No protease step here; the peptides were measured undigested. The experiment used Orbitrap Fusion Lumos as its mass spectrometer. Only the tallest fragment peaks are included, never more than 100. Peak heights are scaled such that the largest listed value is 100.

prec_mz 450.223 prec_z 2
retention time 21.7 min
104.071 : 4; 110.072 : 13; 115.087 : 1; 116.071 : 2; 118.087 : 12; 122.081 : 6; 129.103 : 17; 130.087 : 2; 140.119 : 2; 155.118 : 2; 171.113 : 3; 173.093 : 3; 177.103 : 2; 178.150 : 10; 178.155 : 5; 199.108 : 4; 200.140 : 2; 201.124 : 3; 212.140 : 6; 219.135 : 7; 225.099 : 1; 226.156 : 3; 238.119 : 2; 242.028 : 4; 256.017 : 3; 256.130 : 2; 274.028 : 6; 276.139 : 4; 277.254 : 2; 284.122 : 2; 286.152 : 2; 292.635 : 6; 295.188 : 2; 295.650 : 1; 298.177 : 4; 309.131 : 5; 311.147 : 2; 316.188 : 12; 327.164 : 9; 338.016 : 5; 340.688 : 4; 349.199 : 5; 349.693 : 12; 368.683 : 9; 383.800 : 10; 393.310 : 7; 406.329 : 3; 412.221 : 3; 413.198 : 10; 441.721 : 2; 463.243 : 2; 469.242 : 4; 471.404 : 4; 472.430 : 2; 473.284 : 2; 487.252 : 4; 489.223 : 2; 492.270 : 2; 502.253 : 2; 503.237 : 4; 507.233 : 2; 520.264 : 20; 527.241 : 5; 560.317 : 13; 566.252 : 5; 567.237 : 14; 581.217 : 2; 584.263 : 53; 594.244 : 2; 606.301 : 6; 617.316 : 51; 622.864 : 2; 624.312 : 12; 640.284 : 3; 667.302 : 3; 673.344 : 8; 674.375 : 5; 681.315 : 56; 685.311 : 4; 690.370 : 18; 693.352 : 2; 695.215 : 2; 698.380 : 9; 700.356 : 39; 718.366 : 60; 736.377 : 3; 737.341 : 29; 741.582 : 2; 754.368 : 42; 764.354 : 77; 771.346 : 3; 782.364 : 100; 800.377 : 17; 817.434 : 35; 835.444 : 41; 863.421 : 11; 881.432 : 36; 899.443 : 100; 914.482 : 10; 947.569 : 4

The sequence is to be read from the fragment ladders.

For the precursor at m/z 450.223 in charge state 2+, the neutral mass is 898.431 Da.

y ladder (C-terminus first), start = water + proton (19.018):
y1 118.087: +99.069 = V
y2 219.135: +101.048 = T
y3 316.188: +97.053 = P
y(n) 487.252: +171.064 = a gap that could be G + N
y(n) 624.312: +137.060 = H
y(n) 771.346: +147.034 = M(+15.99)
Step from the last y ion to MH+: 128.09 = K

b series, read from the N-terminus, starting from a proton (1.007):
b2 276.139: +275.132 = a gap that could be F + Q, or K + M(+15.99)
b3 413.198: +137.059 = H
b(n) 527.241: +114.043 = a gap consistent with N, or G + G
b(n) 584.263: +57.022 = G
b(n) 681.315: +97.052 = P
b(n) 782.364: +101.049 = T
Last b ion to whole peptide (MH+, less water): 99.06 = V

The steps fix KM[+15.9949]H(114.043 Da)GPTV, where a mass stands for residues that they leave open.

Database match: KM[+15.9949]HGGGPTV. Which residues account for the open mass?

114.043 Da is GG, whose residues add up to 114.043.
Its calculated mass is 898.433 Da, and the precursor gives 898.431.

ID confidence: confident
Ion assignments: 110.072 [immonium H], 118.087 [y1], 201.124 [y2-H2O], 212.140 [b2-CH4SO], 219.135 [y2], 238.119 [internal GPT-H2O], 256.130 [internal GPT], 276.139 [b2], 284.122 [b6-NH3++], 292.635 [b6++], 298.177 [y3-H2O], 309.131 [internal HGGG], 316.188 [y3], 349.199 [b3-CH4SO], 412.221 [y5-H2O], 413.198 [b3], 463.243 [b5-CH4SO], 469.242 [y6-H2O], 487.252 [y6], 520.264 [b6-CH4SO], 527.241 [b5], 566.252 [b6-H2O], 567.237 [b6-NH3], 584.263 [b6], 606.301 [y7-H2O], 617.316 [b7-CH4SO], 624.312 [y7], 681.315 [b7], 718.366 [b8-CH4SO], 754.368 [a8], 764.354 [b8-H2O], 771.346 [y8], 782.364 [b8], 899.443 [precursor]